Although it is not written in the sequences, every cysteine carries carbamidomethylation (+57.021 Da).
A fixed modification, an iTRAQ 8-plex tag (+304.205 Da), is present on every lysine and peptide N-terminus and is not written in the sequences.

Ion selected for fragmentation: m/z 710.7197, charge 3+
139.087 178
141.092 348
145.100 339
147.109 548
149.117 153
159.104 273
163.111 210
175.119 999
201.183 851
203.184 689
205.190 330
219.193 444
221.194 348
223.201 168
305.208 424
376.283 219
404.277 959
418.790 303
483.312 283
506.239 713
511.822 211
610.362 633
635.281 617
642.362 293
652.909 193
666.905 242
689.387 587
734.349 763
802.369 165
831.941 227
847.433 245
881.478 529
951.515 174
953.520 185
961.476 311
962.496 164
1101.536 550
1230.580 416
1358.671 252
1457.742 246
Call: VKEGM[+15.9949]NIVEAMER, confident
Elemental formula: C76[13C]14H156N24[15N]2O28S2 | Calculated mass: 2129.1434 Da | Precursor mass error: -2.9 ppm | Intensity explained: 47% | Cleavages seen: 10 of 12 | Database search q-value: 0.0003 | Measured neutral mass: 2129.137 Da | Order taken from the database: A10-E12
Fragment annotation: 175.119 -> y1; 376.283 -> a1; 404.277 -> b1; 418.790 -> b2^2; 483.312 -> b3^2; 506.239 -> y4; 511.822 -> b4^2; 635.281 -> y5; 642.362 -> b6^2; 689.387 -> parent-CH4SO^3; 734.349 -> y6; 847.433 -> y7; 961.476 -> y8; 1101.536 -> y10-CH4SO; 1230.580 -> y11-CH4SO

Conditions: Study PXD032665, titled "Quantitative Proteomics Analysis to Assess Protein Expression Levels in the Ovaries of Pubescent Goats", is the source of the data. Sample organism: Capra hircus. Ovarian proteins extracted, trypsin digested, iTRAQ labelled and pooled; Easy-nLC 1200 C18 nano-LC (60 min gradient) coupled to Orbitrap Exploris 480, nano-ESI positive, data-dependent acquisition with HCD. Sample details: strain: Anhui white goat; material: ovary; itraq mix: prepubertal and pubertal ovaries. The digesting enzyme was trypsin.